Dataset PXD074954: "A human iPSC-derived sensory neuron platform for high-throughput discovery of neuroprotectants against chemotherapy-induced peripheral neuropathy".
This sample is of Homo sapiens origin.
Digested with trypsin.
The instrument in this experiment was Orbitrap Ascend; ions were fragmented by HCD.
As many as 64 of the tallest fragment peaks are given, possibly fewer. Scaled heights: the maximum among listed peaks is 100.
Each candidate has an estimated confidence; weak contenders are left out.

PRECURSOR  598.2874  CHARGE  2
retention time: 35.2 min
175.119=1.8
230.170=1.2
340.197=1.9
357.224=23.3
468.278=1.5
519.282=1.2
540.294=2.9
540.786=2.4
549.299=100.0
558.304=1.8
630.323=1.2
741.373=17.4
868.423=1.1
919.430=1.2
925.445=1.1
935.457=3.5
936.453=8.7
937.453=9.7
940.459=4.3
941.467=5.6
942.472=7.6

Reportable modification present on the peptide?
The answer is yes: a TMTpro tag on the N-terminus and phosphorylation on S6.

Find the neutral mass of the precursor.
Neutral mass: 1194.560 Da; formula: (m/z − 1.00728) × 2.

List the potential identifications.
(+304.21)-YGTDLS(+79.97)R
Confidence: 95%
Alternatives: none

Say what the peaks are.
175.119: y1; 468.278: b1; 741.373: b4; 357.224: y3-H3PO4; 630.323: y6-H3PO4; 549.299: precursor-H3PO4++

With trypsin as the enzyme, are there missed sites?
Missed cleavages: none.